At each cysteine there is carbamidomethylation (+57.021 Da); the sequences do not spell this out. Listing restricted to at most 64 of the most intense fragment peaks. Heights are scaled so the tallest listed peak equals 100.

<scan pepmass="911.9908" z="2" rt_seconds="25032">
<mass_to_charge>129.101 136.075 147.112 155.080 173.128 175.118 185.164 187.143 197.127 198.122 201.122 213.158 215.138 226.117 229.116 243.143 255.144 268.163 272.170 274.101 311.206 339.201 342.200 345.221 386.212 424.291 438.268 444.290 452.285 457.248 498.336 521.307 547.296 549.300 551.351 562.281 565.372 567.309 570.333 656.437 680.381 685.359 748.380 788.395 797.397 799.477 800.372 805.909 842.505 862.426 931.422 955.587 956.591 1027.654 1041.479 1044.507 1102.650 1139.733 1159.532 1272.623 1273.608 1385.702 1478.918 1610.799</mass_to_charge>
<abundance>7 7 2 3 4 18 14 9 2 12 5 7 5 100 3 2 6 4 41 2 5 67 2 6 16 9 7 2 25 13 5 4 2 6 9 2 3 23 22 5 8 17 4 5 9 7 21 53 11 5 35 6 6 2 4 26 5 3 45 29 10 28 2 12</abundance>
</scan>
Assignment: VLPQLLDLMDDIANPR [99%]
Modifications: none
Calculated monoisotopic mass: 1821.9659 Da
Mass error: +0.6 ppm
Intensity explained: 77%
Measured neutral mass: 1821.967 Da
Order taken from the database: V1-L2, P3-Q4, M9-D10
Assigned peaks: 175.118: y1, 272.170: y2, 386.212: y3, 457.248: y4, 570.333: y5, 685.359: y6, 931.422: y8, 1044.507: y9, 1159.532: y10, 1272.623: y11, 1385.702: y12, 1610.799: y14, 805.909: y14(2+), 213.158: b2, 438.268: b4, 551.351: b5, 255.144: y2-NH3, 748.380: y13-H2O(2+), 797.397: y14-NH3(2+), 185.164: a2, 198.122: internal PQ-CO, 201.122: internal LD-CO, 226.117: internal PQ, 229.116: internal LD, 339.201: internal LPQ, 342.200: internal LLD, 452.285: internal LPQL, 567.309: internal PQLLD

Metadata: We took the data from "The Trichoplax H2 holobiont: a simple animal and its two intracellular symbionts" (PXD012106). Species sampled: Trichoplax sp. H2. Sample details: material: whole animals. The digestion used trypsin. The instrument was Q Exactive, and the fragmentation method was HCD.